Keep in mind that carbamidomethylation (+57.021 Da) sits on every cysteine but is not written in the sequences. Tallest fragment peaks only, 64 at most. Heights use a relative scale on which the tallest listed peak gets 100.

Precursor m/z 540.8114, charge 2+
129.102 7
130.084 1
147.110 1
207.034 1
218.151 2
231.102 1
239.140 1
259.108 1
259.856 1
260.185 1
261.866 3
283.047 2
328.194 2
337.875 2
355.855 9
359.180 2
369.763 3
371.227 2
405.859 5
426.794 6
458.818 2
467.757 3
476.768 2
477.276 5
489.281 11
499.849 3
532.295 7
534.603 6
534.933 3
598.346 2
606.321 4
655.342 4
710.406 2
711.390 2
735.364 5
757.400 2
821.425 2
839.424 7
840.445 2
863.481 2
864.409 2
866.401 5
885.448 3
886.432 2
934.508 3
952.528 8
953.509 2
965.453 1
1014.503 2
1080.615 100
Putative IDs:
1. KLEVQQHAK - near certain, 99%
Modified residues: none
Molecular formula: C47H81N15O14
Error: -0.5 ppm
Explained intensity: 59%
Cleavages seen: 6 of 8
Stretches of unproven order: V4-Q5, Q6-H7
Fragment assignments: y1-18 (129.102), y1-17 (130.084), y1 (147.110), y2 (218.151), b3 (371.227), b8(2+) (467.757), y8(2+) (476.768), p-17(2+) (532.295), b5 (598.346), y6 (710.406), y7-18 (821.425), y7 (839.424), b7 (863.481), b8 (934.508), y8 (952.528), p (1080.615)

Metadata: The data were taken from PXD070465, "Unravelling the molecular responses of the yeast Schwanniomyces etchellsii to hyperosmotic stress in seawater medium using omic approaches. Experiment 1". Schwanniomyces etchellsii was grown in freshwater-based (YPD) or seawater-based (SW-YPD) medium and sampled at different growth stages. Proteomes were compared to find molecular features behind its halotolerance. Experimental condition: organism: Schwanniomyces etchellsii; strain: CECT 11406; material: yeast cells. Proteins were proteolysed with trypsin. MS used: TripleTOF 6600+.